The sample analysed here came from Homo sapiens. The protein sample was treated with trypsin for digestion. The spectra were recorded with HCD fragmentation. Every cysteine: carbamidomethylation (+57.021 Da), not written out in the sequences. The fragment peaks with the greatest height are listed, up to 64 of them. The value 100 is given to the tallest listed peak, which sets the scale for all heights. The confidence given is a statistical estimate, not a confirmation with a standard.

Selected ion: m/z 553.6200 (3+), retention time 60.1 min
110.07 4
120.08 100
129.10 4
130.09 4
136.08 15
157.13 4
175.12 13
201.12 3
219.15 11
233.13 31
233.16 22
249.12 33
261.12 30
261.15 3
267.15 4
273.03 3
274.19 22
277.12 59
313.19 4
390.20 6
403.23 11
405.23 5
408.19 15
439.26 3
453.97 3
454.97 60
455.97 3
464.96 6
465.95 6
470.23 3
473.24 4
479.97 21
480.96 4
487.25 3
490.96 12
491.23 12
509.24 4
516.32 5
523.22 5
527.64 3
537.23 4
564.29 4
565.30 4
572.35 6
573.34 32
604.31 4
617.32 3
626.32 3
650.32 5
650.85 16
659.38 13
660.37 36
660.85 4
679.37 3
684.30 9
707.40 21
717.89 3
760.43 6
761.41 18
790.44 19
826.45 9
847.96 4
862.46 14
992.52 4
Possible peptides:
1. FEIPYFTTSGIQ[Deamidated]VR - almost certain
Formula: C78H115N17O23 | Calculated mass: 1657.8352 Da | Matched intensity: 56% | Backbone bonds with an ion: 12 of 13 | Taxon: Homo sapiens | Precursor neutral mass: 1657.838 Da | Stretches of unproven order: F1-E2
Fragment assignments: 120.08 is Imm-F; 277.12 is b2; 660.37 is y6; 249.12 is a2; 573.34 is y5; 233.13 is int PY-CO; 261.12 is int PY; 274.19 is y2; 761.41 is y7; 408.19 is int PYF; 136.08 is Imm-Y; 862.46 is y8; 175.12 is y1; 403.23 is y3; 390.20 is b3; 650.32 is b5; 516.32 is y4; 487.25 is b4; 626.32 is y11-H2O 2+